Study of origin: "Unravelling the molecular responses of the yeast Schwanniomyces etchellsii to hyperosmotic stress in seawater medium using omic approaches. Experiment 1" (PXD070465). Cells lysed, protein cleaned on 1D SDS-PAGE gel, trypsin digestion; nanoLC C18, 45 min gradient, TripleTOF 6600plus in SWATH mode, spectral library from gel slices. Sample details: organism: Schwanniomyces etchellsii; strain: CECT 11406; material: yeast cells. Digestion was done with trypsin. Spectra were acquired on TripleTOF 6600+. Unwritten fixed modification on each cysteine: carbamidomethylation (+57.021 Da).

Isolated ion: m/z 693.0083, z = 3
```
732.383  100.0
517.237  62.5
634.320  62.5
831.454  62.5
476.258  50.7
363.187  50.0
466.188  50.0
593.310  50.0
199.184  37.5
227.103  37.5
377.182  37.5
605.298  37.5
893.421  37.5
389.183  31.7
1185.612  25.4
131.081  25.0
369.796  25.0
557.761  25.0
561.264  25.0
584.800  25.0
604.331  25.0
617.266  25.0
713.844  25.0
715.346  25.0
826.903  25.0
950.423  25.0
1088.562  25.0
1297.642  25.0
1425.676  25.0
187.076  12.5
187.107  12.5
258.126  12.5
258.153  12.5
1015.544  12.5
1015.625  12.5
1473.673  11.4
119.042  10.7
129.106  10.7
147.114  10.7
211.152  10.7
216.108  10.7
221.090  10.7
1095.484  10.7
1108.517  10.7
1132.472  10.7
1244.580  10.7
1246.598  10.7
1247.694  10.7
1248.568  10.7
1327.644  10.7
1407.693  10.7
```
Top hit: SATFQVEEPEQVQQISEK
Match probability: 90%
Error: +0.9 ppm; Share of listed intensity explained: 56%; Precursor neutral mass: 2076.003 Da
Identified fragments: a2 = 131.081, y1 = 147.114, internal-EP = 227.103, y3 = 363.187, internal-TFQ = 377.182, b4-H2O = 389.183, b5-H2O = 517.237, y10-NH3++ = 584.800, y10++ = 593.310, y5 = 604.331, b6 = 634.320, y12-NH3++ = 713.844, y6 = 732.383, y14-H2O++ = 826.903, y7 = 831.454, y9 = 1088.562, y10 = 1185.612, y11-NH3 = 1297.642, y12-H2O = 1425.676, b13 = 1473.673